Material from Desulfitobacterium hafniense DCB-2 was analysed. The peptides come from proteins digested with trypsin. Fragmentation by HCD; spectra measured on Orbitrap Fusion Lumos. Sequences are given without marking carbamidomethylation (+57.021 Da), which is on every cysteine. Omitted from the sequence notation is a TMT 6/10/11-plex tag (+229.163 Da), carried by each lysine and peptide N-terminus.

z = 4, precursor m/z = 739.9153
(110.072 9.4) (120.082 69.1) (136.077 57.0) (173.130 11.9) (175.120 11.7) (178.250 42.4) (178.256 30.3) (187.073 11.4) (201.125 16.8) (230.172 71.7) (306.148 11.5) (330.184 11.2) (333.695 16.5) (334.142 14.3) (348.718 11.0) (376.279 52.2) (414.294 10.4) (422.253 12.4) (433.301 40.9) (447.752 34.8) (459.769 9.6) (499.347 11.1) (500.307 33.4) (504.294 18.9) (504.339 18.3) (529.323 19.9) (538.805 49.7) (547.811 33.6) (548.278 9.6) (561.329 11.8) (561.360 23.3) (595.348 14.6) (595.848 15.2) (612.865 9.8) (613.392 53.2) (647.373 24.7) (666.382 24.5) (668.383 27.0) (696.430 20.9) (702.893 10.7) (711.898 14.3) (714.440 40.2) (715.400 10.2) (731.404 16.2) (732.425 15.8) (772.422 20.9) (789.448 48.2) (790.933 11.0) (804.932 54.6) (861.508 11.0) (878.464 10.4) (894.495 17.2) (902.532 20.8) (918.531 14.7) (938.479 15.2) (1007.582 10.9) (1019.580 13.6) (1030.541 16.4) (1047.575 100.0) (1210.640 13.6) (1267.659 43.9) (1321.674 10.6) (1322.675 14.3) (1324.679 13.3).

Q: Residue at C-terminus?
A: Lysine, i.e. K.

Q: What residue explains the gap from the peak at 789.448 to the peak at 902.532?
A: Gap: 113.084 | Match: leucine or isoleucine (L/I) | Residue mass: 113.084

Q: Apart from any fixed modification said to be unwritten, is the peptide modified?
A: None.

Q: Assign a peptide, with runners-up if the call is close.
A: ALDHIDLSLQSGEFVTVIGGNGAGK [0.99]

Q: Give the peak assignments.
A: 110.072 Imm-H | 120.082 Imm-F | 173.130 int. LS-CO | 187.073 int. GE | 201.125 int. LS | 230.172 cleaved tag | 333.695 b4++ | 334.142 int. GEF | 376.279 y1 | 414.294 b2 | 433.301 y2 | 447.752 b6++ | 504.294 b7++ | 504.339 y3 | 529.323 b3 | 538.805 b8-H2O++ | 547.811 b8++ | 561.360 y4 | 595.348 b9-H2O++ | 595.848 b9-H2O++ isotope | 666.382 b4 | 668.383 b10++ | 702.893 b11-H2O++ | 711.898 b11++ | 715.400 y6-NH3 | 731.404 b12-H2O++ | 732.425 y6 | 772.422 y7-NH3 | 789.448 y7 | 804.932 b13++ | 878.464 b14++ | 894.495 b6 | 902.532 y8 | 1007.582 b7

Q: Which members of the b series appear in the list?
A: b2, b3, b4, b6, b7, b8, b10, b11, b13 and b14.

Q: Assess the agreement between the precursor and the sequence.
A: The theoretical value, m/z 739.9091, yields a relative error of +8.4 ppm.

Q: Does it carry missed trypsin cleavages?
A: No site was missed.